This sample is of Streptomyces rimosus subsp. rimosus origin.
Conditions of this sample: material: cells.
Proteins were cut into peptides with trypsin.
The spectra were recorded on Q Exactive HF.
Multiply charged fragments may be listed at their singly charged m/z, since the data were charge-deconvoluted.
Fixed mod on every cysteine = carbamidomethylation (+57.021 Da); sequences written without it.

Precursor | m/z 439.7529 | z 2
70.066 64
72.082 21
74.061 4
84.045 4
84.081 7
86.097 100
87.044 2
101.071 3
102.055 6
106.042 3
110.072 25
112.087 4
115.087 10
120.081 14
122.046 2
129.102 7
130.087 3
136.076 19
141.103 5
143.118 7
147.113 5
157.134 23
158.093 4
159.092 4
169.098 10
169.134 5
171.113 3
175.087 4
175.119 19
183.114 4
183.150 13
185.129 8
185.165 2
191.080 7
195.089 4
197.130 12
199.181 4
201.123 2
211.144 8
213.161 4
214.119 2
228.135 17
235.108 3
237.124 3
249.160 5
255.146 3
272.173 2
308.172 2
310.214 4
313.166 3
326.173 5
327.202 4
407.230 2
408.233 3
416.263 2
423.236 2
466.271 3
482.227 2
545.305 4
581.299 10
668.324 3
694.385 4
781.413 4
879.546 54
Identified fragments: y1 147.113; y4 466.271; y5 581.299; y6 694.385; b2 185.129; y1-18 129.102; y1-17 130.087; a2 157.134; imm(V) 72.082; imm(K-17) 84.081; imm(L/I) 86.097; imm(Y) 136.076
ID: ALLDGYVK 90%
Modifications: none | Molecular formula: C41H67N9O12 | Calculated mass: 877.4909 Da | Explained intensity: 35% | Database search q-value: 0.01 | Observed mass: 877.491 Da | Order not shown by the fragments: A1-L2, G5-V7